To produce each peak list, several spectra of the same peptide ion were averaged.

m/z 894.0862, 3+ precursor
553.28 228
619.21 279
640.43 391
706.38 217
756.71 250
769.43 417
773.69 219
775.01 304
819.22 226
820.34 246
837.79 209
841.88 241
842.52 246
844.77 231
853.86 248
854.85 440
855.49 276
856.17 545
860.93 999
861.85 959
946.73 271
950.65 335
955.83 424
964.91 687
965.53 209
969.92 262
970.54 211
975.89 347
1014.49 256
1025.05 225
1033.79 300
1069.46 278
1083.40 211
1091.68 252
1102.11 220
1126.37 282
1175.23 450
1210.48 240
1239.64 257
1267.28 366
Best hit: AEVTDVANAVLDGTDC(+57.02)VMLSGETAGGK
Assignment confidence: 0.90
Molecular formula: C109H182N30O44S2 | Calculated monoisotopic mass: 2679.2368 Da | Explained intensity: 23% | Bond coverage: 8 of 26 | Residues the ladder does not order: A1-V6, A7-V10, L11-V17, G21-T23, G25-K27
Fragment assignments: y7 at 619.21; y8 at 706.38; y9 at 819.22; y17²⁺ at 856.17; y10 at 950.65; b10 at 970.54; y21²⁺ at 1033.79; y22²⁺ or b11 at 1083.40; b23²⁺ at 1175.23; b24²⁺ at 1210.48

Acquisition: Taxon: Plasmodium falciparum. Ions fragmented via CID. Fragments were measured at unit resolution, so match them within 0.5 m/z.